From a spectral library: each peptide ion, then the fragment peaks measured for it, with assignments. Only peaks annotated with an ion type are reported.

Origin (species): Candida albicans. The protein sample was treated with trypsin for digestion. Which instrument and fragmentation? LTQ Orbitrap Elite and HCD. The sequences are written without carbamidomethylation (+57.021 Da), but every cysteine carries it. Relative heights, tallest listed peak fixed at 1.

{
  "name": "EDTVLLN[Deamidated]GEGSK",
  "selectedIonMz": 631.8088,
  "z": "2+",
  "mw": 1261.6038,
  "mz_array": [102.056,129.103,130.087,147.114,227.067,245.077,291.168,328.116,346.126,427.185,477.232,592.260,705.347,818.431],
  "intensity_array": [0.24,0.84,0.21,0.45,0.20,0.33,0.27,0.49,0.38,0.35,0.41,1.00,0.78,0.63],
  "ann": ["a1","y1-18","y1-17","y1","b2-18","b2","y3","b3-18","b3","b4-18","y5","y6","y7","y8"]
}
Conf.: confident